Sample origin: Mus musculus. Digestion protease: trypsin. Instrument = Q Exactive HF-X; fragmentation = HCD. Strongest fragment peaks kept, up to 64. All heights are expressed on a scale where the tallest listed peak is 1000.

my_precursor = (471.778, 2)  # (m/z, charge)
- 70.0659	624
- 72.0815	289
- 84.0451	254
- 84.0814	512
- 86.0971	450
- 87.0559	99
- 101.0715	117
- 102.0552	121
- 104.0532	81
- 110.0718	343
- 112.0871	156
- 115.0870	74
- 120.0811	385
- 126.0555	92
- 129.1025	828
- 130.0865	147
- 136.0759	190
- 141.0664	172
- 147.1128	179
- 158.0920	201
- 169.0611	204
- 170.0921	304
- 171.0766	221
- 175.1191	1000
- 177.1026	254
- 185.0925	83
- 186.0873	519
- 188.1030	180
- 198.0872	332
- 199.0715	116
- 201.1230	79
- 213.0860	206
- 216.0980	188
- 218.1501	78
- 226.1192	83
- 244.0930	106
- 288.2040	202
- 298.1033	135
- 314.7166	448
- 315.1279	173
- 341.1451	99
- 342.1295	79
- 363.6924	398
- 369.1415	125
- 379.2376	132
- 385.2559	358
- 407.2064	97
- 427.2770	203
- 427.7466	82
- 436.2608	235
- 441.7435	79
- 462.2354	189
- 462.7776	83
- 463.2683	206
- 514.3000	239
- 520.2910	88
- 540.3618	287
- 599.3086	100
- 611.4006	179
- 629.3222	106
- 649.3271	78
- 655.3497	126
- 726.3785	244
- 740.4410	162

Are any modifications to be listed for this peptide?
Nope.

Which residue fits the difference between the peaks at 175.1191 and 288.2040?
Delta = 113.0849; match: leucine or isoleucine (L/I) (residue mass 113.0841).

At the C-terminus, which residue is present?
Arginine (R).

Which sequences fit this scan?
* ANEALRLR (secure, 99%)

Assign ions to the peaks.
mz,ion
175.1191,y1
288.2040,y2
314.7166,y5++
379.2376,y6++
436.2608,y7++
186.0873,b2
315.1279,b3
655.3497,b6
427.2770,y3-NH3
540.3618,y4-NH3
611.4006,y5-NH3
740.4410,y6-NH3
427.7466,y7-NH3++
169.0611,b2-NH3
298.1033,b3-NH3
369.1415,b4-NH3
158.0920,a2
462.7776,precursor-H2O++
463.2683,precursor-NH3++
84.0451,imm(E-H2O)
86.0971,imm(L/I)
87.0559,imm(N)
102.0552,imm(E)
112.0871,imm(R-NH3)

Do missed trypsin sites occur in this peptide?
1, after R6.

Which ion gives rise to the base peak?
m/z 175.1191 = y1; the last residue (R), charge 1+.